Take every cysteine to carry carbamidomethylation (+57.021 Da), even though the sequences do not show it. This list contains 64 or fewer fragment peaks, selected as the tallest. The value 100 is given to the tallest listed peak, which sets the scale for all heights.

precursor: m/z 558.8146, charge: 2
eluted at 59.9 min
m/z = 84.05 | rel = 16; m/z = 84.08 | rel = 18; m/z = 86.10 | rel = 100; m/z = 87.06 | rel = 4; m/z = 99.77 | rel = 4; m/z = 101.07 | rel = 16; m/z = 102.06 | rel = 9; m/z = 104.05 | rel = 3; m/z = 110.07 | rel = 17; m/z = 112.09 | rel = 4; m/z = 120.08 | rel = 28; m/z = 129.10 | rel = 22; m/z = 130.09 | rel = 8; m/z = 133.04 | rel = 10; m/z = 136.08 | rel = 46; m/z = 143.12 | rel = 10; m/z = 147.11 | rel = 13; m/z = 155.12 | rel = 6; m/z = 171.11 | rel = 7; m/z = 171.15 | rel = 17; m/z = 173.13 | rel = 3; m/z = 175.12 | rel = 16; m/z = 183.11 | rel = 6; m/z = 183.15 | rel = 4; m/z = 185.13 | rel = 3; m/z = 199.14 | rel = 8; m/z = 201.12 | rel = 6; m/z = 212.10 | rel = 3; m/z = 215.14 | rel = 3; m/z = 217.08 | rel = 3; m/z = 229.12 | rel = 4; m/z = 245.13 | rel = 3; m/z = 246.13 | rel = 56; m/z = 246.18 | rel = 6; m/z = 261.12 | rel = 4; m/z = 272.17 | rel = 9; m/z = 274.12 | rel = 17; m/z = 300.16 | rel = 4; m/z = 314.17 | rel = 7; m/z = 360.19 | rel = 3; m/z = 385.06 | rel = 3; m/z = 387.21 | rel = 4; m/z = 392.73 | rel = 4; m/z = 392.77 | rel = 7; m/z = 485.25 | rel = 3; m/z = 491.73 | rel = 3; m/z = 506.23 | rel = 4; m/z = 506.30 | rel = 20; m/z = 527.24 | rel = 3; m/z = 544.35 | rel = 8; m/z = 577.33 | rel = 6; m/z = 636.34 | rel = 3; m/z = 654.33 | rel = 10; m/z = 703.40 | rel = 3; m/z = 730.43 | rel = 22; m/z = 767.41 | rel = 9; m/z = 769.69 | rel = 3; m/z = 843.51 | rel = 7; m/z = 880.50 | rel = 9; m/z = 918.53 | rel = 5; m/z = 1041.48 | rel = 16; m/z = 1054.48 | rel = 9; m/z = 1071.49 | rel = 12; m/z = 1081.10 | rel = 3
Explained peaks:
- imm L/I, 86.10
- a2, 246.13
- y1-H2O, 129.10
- y6, 730.43
- imm K-NH3, 84.08
- b2, 274.12
- imm Q-NH3, 84.05
- imm Q, 101.07
- y1, 147.11
- a1, 133.04
- y1-NH3, 130.09
- y5, 544.35
- y7, 843.51
- y2, 246.18
- b3, 387.21
- internal WGLQ, 485.25
Peptide call: CLIWGLQVK [99%]
Mods: only the fixed ones
Chemical formula: C52H85N13O12S
Error: -1.3 ppm
Intensity explained: 47%
Backbone bonds with an ion: 5 of 8
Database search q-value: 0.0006
Organism: Schistosoma mansoni
Residues the ladder does not order: C1-L2, G5-Q7
Probable co-eluting peptide: VVDLLAPYVK, 2+, precursor 558.84. Ions: b2 199.14, b3 314.17, y4 506.30, y5 577.33, y8 918.53

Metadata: The sample analysed here came from Schistosoma mansoni. The sample: material: esophageal fragment; time: adult, 45 days after mouse infection. The protein sample was treated with trypsin for digestion.